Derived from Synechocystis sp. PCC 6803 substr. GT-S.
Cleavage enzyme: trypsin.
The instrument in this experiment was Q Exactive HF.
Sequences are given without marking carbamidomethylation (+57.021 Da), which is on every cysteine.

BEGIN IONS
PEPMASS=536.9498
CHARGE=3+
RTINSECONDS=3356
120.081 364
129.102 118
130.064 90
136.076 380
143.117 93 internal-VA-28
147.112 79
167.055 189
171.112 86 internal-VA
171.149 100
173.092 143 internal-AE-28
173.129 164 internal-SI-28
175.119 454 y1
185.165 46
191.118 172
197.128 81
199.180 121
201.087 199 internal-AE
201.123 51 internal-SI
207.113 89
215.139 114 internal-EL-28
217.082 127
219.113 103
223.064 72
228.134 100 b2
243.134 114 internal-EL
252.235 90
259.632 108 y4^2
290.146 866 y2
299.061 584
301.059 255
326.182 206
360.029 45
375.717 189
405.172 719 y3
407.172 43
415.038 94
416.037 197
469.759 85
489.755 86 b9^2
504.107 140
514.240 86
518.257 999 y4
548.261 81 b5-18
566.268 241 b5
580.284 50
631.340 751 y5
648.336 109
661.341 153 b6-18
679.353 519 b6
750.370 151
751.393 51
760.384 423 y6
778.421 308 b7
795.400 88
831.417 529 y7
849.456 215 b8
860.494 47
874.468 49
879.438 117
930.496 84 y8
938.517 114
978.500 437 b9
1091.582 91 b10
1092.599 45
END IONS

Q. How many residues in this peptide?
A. A total of 14 residues.

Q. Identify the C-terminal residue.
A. Arginine, symbol R.

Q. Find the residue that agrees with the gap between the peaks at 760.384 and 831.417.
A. Delta = 71.033; match: alanine (A) (residue mass 71.037).

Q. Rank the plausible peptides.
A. VQNHSIVAELIDDR, firm

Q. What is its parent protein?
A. DNA-directed RNA polymerase subunit beta' (rpoC2, P73334), residues 569 to 582.

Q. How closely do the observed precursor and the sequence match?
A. The calculated m/z is 536.9495, so the error is +0.5 ppm.